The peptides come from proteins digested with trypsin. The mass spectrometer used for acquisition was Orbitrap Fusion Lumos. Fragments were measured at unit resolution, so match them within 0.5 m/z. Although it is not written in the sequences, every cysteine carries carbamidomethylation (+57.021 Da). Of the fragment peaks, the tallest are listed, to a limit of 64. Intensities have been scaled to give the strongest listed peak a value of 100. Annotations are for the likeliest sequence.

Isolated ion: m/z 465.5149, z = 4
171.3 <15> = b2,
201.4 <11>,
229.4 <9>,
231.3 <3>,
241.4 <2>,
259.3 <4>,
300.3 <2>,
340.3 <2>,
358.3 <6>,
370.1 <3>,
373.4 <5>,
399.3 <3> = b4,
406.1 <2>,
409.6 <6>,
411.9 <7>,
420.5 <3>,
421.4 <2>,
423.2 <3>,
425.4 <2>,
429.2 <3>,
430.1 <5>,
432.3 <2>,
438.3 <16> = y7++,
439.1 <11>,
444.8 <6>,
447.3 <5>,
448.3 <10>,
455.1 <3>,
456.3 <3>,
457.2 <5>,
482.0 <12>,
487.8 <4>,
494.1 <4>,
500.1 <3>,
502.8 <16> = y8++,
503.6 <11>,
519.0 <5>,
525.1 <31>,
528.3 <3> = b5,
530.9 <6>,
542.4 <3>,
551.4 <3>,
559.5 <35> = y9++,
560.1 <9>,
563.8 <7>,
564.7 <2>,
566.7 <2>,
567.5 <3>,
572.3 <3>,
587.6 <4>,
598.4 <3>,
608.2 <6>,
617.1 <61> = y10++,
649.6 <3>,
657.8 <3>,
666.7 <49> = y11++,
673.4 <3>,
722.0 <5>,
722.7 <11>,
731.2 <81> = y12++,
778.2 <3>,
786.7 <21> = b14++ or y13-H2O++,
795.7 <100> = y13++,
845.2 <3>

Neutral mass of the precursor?
Subtract 1.00728 from the m/z and multiply the result by 4: 1858.030 Da.

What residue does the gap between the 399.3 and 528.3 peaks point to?
Observed difference: 129.0. Matching residue: glutamate (E). Residue mass: 129.0.

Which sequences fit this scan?
VAVEEVDLEGKFVRLR
Confidence: 0.99

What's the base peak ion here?
m/z 795.7 is due to y13++, that is, the last 13 residues (EEVDLEGKFVRLR), charge 2+.

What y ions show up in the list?
y7, y8, y9, y10, y11, y12 and y13.